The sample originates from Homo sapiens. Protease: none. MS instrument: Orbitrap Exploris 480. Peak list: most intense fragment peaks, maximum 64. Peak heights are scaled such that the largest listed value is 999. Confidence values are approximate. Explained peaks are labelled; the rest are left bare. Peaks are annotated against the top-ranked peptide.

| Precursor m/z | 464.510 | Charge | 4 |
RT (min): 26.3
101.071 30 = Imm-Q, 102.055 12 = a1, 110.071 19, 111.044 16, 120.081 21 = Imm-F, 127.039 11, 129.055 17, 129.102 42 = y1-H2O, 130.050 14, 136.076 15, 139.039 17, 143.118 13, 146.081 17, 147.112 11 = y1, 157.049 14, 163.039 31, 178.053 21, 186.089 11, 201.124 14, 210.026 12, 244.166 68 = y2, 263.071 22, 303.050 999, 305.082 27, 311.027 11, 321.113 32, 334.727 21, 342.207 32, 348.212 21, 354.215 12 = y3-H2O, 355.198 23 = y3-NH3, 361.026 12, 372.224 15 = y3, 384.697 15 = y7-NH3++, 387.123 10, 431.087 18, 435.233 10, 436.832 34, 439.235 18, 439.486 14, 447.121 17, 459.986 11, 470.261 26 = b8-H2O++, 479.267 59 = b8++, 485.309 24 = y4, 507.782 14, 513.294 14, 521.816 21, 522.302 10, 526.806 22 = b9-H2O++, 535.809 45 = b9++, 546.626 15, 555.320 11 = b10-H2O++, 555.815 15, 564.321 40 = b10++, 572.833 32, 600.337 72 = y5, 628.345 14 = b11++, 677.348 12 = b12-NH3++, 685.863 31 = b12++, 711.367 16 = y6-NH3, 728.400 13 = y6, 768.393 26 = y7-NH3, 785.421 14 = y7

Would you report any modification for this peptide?
No modifications to list.

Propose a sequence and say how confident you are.
EKRPKNFGIGQDIQPK
Conf.: high

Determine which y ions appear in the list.
y1, y2, y3, y4, y5, y6 and y7.

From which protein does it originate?
Large ribosomal subunit protein eL8 (RPL7A, P62424), residues 33 to 48.